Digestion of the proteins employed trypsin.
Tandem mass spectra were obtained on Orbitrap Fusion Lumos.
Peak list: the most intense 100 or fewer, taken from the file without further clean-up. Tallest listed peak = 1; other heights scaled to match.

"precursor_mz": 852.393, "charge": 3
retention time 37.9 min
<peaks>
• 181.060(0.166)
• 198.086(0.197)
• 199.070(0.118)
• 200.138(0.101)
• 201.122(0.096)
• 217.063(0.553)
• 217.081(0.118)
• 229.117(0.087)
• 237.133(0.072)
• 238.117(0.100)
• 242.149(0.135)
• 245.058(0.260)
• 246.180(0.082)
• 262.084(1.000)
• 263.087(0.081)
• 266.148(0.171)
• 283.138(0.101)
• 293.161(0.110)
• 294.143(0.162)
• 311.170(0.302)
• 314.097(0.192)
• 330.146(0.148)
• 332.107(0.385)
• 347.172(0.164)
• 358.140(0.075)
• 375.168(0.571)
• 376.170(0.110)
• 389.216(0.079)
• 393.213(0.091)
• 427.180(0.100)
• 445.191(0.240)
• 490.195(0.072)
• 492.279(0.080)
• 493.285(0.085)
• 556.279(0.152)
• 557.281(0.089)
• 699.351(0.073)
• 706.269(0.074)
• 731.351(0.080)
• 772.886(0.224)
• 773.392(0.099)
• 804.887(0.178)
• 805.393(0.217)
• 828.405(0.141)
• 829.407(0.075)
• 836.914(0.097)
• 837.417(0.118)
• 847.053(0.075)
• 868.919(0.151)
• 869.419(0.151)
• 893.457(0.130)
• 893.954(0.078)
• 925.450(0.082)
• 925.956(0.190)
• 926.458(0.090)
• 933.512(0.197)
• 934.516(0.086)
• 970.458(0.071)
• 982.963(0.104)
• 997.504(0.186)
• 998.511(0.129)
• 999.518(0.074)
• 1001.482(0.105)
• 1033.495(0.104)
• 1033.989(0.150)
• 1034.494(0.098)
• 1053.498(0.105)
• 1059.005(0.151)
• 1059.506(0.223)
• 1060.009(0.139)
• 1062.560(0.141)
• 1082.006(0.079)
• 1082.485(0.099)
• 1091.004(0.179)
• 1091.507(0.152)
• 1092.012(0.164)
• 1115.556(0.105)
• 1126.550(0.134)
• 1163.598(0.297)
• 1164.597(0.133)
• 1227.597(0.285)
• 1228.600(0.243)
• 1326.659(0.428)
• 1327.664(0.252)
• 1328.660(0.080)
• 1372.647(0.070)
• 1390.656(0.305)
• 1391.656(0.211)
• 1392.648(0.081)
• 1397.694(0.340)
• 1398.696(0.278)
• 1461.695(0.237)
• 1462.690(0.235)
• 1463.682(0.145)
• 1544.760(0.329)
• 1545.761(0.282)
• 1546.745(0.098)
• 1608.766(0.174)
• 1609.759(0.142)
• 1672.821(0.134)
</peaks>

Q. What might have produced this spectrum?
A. {"M(+15.99)NIDTDLQFAYTEGIRDYM(+15.99)VK": "99%"}

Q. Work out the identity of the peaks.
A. 262.084 b2; 375.168 b3; 1326.659 y11-64; 332.107 internal DTD; 1397.694 y12-64; 1544.760 y13-64; 1390.656 y11; 311.170 b3-64; 1163.598 y10-64; 1227.597 y10; 1545.761 y13-64 13C; 1398.696 y12-64 13C; 245.058 b2-17; 1327.664 y11-64 13C; 1228.600 y10 13C; 445.191 internal IDTD; 1461.695 y12; 1462.690 y12 13C; 772.886 y13-64^2; 1059.506 y18-64^2 13C; 805.393 y13^2 13C; 1391.656 y11 13C; 198.086 b2-64; 933.512 y8-64; 314.097 internal DTD-18; 997.504 y8; 1091.004 y18^2; 804.887 y13^2; 1608.766 y13; 347.172 a3; 1092.012 y18^2 13C2; 556.279 y4; 1091.507 y18^2 13C; 869.419 y14^2 13C; 868.919 y14^2; 1059.005 y18-64^2; 1033.989 y17^2 13C; 1463.682 y12 13C2; 1609.759 y13 13C; 1060.009 y18-64^2 13C2; 1126.550 y9; 1672.821 y14-64; 1164.597 y10-64 13C; 893.457 y15-64^2; 998.511 y8 13C; 837.417 y14-64^2 13C; 376.170 b3 13C; 1033.495 y17^2; 982.963 y16^2; 1082.485 y18-17^2; 773.392 y13-64^2 13C; 1034.494 y17^2 13C2; 836.914 y14-64^2; 393.213 y3; 557.281 y4 13C; 934.516 y8-64 13C; 925.450 y15^2; 246.180 y2; 1392.648 y11 13C2; 263.087 b2 13C; 731.351 y12^2; 492.279 y4-64; 1328.660 y11-64 13C2; 1082.006 y18-18^2; 389.216 internal LQF; 893.954 y15-64^2 13C; 358.140 b3-17; 706.269 b6; 999.518 y8 13C2; 699.351 y12-64^2; 490.195 b4; 1372.647 y11-18

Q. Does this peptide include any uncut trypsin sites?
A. 1 missed: after R16.

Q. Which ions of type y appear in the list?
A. y2, y3, y4, y8, y9, y10, y11, y12, y13, y14, y15, y16, y17 and y18.